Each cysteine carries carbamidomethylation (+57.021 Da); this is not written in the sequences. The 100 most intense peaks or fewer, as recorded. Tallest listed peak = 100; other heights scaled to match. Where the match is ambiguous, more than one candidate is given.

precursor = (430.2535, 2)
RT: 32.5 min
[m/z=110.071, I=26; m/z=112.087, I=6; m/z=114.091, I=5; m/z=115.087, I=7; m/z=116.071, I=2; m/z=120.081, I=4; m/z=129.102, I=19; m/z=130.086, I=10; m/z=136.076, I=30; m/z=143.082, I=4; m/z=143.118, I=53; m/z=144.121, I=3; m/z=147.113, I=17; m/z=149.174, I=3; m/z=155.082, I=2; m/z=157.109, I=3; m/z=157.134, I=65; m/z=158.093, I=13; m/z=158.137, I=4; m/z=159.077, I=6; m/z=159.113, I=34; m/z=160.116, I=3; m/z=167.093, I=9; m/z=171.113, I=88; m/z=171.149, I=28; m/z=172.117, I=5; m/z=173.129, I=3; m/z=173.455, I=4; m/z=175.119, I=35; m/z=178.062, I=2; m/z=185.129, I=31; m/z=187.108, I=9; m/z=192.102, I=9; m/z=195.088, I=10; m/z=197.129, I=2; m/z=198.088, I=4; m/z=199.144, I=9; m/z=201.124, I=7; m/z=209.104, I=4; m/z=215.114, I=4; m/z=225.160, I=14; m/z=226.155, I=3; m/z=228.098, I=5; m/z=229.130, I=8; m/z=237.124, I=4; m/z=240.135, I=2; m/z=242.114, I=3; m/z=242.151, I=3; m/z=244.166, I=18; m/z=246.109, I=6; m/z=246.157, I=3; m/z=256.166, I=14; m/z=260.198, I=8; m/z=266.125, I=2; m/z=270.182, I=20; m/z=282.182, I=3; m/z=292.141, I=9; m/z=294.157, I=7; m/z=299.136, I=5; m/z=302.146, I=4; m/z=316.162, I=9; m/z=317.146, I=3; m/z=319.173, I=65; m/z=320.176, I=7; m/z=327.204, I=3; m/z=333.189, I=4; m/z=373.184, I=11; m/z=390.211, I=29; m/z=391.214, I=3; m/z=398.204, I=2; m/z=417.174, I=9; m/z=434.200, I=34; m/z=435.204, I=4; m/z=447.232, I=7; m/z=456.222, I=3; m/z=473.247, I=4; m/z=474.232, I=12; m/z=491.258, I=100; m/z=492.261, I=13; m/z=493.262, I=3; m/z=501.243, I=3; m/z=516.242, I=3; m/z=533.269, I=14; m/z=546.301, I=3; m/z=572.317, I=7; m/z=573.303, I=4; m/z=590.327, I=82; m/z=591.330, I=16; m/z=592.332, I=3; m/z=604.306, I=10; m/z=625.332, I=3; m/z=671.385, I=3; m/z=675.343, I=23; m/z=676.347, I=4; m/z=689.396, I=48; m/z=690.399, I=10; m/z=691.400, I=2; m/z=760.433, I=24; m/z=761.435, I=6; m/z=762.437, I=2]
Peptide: VAVVTGSAR (almost certain)
Theoretical neutral mass: 858.4923 Da; Precursor mass error: +0.2 ppm; Share of listed intensity explained: 53%; Cleavages seen: 8 of 8; Source protein: 3-oxoacyl-[acyl-carrier-protein] reductase (fabG, D5RE93); Precursor neutral mass: 858.492 Da; Stretches of unproven order: none
Ions assigned: imm(R-NH3) 112.087, a(2)+ 143.118, a(2)+ 13C 144.121, y(1)-H2O+ 157.109, y(1)-NH3+ 158.093, internal TG 159.077, b(2)+ 171.113, internal VV-CO 171.149, b(2)+ 13C 172.117, internal VT-CO 173.129, y(1)+ 175.119, internal VV 199.144, internal VT 201.124, internal TGS-H2O 228.098, y(2)-NH3+ 229.130, y(5)-H2O++ 237.124, internal TGS 246.109, y(2)+ 246.157, b(3)+ 270.182, y(3)-NH3+ 316.162, internal TGSA 317.146, y(3)+ 333.189, y(4)-NH3+ 373.184, y(4)+ 390.211, y(4)+ 13C 391.214, y(5)-H2O+ 473.247, y(5)-NH3+ 474.232, y(5)+ 491.258, y(5)+ 13C 492.261, y(5)+ 13C2 493.262, y(6)-H2O+ 572.317, y(6)-NH3+ 573.303, y(6)+ 590.327, y(6)+ 13C 591.330, y(6)+ 13C2 592.332, y(7)-H2O+ 671.385, y(7)+ 689.396, y(7)+ 13C 690.399, y(7)+ 13C2 691.400, y(8)+ 760.433, y(8)+ 13C 761.435, y(8)+ 13C2 762.437
Probable second peptide in the scan: AIAAVDSGR, 2+, precursor 430.24. Ions: b(2)+ 185.129, b(3)+ 256.166, y(3)+ 319.173, b(4)+ 327.204, y(4)+ 434.200, y(5)+ 533.269, y(6)+ 604.306, y(7)+ 675.343

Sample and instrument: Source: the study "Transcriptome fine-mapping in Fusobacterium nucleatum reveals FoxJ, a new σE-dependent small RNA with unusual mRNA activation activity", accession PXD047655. This sample is of Fusobacterium nucleatum subsp. nucleatum ATCC 23726 origin. The sample: strain: ATCC 23726; material: cells; genome: NZ_CP028109.1. Enzymatic digestion was performed using trypsin. Spectra were acquired by HCD fragmentation; the instrument was Orbitrap Fusion.